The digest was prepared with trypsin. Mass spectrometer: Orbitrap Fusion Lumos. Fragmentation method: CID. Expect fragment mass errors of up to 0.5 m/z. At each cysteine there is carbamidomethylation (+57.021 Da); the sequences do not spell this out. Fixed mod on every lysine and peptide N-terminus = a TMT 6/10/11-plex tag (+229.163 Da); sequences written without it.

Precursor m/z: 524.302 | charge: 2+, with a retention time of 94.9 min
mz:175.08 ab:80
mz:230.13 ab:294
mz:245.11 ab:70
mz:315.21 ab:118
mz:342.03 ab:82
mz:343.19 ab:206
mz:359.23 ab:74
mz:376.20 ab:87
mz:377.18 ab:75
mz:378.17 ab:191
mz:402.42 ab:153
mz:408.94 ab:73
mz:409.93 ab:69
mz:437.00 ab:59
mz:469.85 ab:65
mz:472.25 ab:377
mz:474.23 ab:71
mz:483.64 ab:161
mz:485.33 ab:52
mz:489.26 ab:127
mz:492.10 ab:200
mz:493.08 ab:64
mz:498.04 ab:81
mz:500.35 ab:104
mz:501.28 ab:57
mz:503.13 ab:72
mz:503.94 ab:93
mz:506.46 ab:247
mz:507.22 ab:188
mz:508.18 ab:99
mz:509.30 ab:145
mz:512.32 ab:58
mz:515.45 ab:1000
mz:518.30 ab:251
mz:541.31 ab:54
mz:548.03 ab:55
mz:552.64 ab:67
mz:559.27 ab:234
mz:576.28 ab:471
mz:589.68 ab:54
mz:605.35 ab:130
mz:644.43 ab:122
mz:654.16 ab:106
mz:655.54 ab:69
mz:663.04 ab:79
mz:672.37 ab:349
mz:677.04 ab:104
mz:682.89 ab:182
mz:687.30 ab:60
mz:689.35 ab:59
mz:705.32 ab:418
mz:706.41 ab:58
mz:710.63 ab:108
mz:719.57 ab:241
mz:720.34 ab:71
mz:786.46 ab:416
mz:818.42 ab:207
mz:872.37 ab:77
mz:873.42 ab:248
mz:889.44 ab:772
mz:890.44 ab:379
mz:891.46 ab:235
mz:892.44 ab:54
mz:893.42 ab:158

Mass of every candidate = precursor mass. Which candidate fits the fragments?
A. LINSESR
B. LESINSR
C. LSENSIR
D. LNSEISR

The peptide is LESINSR (B).

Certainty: 0.99
Assigned peaks: y1 (175.08); a1 (315.21); b1 (343.19); y3 (376.20); b2 (472.25); y4 (489.26); precursor-H2O^2 (515.45); b3-H2O (541.31); b3 (559.27); y5 (576.28); b4 (672.37); y6-H2O (687.30); y6 (705.32); y6 iso1 (706.41); b5 (786.46); b6 (873.42)